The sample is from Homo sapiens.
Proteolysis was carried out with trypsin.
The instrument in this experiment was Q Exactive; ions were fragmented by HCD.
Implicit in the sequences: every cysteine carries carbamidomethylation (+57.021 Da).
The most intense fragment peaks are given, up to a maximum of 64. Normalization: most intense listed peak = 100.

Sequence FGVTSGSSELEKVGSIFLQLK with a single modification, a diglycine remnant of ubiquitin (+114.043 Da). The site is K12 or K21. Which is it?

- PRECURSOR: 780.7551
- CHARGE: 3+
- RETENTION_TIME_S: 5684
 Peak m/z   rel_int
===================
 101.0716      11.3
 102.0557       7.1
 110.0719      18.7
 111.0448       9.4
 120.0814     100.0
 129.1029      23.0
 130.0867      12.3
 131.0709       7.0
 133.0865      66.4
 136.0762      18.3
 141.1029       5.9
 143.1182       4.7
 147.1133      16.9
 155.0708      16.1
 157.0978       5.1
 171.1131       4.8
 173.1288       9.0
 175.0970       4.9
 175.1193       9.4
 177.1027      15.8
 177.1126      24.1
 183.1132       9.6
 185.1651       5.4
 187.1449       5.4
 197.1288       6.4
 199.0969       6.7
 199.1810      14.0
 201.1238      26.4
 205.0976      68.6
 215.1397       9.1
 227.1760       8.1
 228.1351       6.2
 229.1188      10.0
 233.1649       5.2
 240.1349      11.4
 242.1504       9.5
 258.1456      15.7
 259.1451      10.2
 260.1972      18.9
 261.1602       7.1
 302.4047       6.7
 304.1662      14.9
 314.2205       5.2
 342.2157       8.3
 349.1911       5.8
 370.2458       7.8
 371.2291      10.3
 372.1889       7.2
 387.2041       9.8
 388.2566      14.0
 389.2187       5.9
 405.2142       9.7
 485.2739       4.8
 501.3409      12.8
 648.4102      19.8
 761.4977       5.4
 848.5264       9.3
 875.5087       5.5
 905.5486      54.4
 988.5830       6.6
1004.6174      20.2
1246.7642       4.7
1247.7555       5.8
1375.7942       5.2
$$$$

The site turns out to be K12: FGVTSGSSELEK(gg)VGSIFLQLK. A fit to y(5) at 648.4102, y(8) at 905.5486 and y(9) at 1004.6174 is obtained with K12 and not with K21.

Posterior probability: 0.99
Matched peaks: 147.1133 -> y(1); 260.1972 -> y(2); 388.2566 -> y(3); 501.3409 -> y(4); 648.4102 -> y(5); 761.4977 -> y(6); 848.5264 -> y(7); 905.5486 -> y(8); 1004.6174 -> y(9); 1246.7642 -> y(10); 1375.7942 -> y(11); 205.0976 -> b(2); 304.1662 -> b(3); 405.2142 -> b(4); 129.1029 -> y(1)-H2O; 130.0867 -> y(1)-NH3; 370.2458 -> y(3)-H2O; 371.2291 -> y(3)-NH3; 387.2041 -> b(4)-H2O; 177.1027 -> a(2); 157.0978 -> internal GV; 173.1288 -> internal VT-CO; 183.1132 -> internal VT-H2O; 201.1238 -> internal VT; 233.1649 -> internal IF-CO; 240.1349 -> internal GVT-H2O; 242.1504 -> internal LQ; 258.1456 -> internal GVT; 261.1602 -> internal IF; 314.2205 -> internal K(gg)V-CO; 342.2157 -> internal K(gg)V; 372.1889 -> internal EK(gg); 389.2187 -> internal FLQ; 485.2739 -> internal LEK(gg); 101.0716 -> Imm-Q; 102.0557 -> Imm-E; 120.0814 -> Imm-F